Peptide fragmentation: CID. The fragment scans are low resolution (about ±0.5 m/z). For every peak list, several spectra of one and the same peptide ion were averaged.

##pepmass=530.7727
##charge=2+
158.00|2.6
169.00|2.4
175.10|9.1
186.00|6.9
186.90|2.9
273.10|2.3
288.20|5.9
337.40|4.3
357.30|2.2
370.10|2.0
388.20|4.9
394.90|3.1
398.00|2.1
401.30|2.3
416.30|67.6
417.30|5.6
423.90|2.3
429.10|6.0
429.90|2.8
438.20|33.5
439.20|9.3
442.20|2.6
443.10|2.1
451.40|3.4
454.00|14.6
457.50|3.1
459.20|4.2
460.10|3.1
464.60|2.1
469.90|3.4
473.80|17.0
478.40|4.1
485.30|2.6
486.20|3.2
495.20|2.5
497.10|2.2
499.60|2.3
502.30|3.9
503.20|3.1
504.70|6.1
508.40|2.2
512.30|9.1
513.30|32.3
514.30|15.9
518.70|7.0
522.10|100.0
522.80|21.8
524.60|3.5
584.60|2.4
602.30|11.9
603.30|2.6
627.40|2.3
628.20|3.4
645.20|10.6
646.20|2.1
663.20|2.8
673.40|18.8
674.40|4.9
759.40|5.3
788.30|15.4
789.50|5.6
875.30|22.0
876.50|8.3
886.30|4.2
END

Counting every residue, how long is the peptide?
10 amino acid residues.

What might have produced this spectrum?
NASDAADKLR (very strong)

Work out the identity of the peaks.
175.10 y1
288.20 y2
416.30 y3
602.30 y5
673.40 y6
788.30 y7
875.30 y8
438.20 y8^2
473.80 y9^2
186.00 b2
273.10 b3
388.20 b4
459.20 b5
645.20 b7
886.30 b9
513.30 y4-H2O
169.00 b2-NH3
370.10 b4-H2O
442.20 b5-NH3
512.30 b6-H2O
628.20 b7-NH3
522.10 prec-H2O^2
417.30 y3 isotope
603.30 y5 isotope
646.20 b7 isotope
674.40 y6 isotope

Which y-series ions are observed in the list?
y1, y2, y3, y5, y6, y7, y8 and y9.

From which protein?
Chaperone protein HtpG (htpG, P0A6Z3), residues 38 to 47.

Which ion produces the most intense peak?
The signal at m/z 522.10 is annotated prec-H2O^2: the whole peptide after loss of water.